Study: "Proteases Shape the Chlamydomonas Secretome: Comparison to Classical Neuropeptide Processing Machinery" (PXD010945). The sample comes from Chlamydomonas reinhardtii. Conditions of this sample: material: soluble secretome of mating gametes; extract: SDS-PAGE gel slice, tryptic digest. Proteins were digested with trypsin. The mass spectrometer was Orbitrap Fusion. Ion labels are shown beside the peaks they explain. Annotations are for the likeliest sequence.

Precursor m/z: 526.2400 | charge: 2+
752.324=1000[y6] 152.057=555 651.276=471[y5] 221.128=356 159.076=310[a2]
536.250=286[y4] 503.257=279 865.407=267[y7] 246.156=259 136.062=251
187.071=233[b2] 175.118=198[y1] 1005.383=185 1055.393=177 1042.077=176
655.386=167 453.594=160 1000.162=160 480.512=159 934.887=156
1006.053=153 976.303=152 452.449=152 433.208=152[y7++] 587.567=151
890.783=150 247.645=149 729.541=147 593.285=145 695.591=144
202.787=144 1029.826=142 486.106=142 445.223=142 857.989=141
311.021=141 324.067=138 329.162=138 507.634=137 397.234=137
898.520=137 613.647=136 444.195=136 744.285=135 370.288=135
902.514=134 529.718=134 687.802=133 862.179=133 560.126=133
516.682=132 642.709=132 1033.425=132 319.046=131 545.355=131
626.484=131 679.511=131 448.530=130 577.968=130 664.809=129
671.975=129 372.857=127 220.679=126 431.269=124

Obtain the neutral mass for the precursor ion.
1050.465 Da; that is (m/z − 1.00728) times 2.

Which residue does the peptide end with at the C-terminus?
R = arginine.

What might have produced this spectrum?
DALTDEMTR - high

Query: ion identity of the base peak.
Identity of m/z 752.324: y6 - the last 6 residues (TDEMTR), charge 1+.

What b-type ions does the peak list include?
b2.

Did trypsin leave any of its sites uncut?
The peptide contains none.

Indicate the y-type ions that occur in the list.
y1, y4, y5, y6 and y7.